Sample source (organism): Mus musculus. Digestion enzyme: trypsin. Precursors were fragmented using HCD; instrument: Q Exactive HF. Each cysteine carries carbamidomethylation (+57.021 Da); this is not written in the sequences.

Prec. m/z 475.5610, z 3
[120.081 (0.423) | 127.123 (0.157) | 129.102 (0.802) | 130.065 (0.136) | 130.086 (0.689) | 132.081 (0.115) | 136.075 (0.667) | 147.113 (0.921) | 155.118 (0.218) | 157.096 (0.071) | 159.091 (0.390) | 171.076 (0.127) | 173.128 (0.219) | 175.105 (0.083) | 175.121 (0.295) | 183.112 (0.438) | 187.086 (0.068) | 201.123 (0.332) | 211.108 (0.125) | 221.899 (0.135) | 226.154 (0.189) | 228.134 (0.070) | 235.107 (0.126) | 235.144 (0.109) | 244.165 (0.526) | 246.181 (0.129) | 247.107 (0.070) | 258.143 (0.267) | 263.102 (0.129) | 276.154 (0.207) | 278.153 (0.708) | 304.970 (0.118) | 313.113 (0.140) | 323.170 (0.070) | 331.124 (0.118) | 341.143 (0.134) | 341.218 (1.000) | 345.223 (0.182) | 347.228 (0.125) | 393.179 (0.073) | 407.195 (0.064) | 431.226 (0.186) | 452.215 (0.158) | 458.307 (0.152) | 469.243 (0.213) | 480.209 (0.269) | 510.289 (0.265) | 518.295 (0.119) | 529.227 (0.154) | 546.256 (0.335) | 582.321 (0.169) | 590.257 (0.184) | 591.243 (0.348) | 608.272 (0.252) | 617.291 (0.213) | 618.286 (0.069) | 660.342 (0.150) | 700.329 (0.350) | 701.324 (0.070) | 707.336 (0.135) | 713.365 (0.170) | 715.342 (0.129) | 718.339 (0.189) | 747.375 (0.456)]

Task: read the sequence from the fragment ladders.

Converting the precursor at m/z 475.5610 (3+) to neutral mass gives 1423.661 Da.

y ions: C-terminus first, starting mass water plus a proton (19.018):
y1 147.113: +128.095 = K
y2 278.153: +131.040 = M
y3 393.179: +115.026 = D
y4 480.209: +87.030 = S
y5 608.272: +128.063 = Q
y6 707.336: +99.064 = V
Subtracting the last y ion from MH+: 717.33 = unidentified residues

b series (read from the N-terminus; start 1.007, a proton):
b1 155.118: +154.111 = K with the terminal +26.02
b3 431.226: +276.108 = tentatively E + F, order unknown
b4 546.256: +115.030 = D
b5 617.291: +71.035 = A
b6 718.339: +101.048 = T

Result: [+26.0157]-K[gap 276.108]DATVQSDMK, incomplete where a mass is shown.

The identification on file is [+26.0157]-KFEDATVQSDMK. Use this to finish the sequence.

The gap of 276.108 is FE, calculated 276.111.
Calculated mass 1423.665 Da; observed 1423.661 Da.

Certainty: very likely, 90%
Annotation: imm(F) 120.08; a(1) 127.12; y(1)-H2O 129.10; y(1)-NH3 130.09; y(1) 147.11; b(1) 155.12; y(2) 278.15; int. QSD-H2O 313.11; int. QSD 331.12; y(3) 393.18; b(3) 431.23; y(4) 480.21; b(4)-NH3 529.23; b(4) 546.26; y(5)-H2O 590.26; y(5)-NH3 591.24; y(5) 608.27; b(5) 617.29; b(6)-H2O 700.33; y(6) 707.34; b(6) 718.34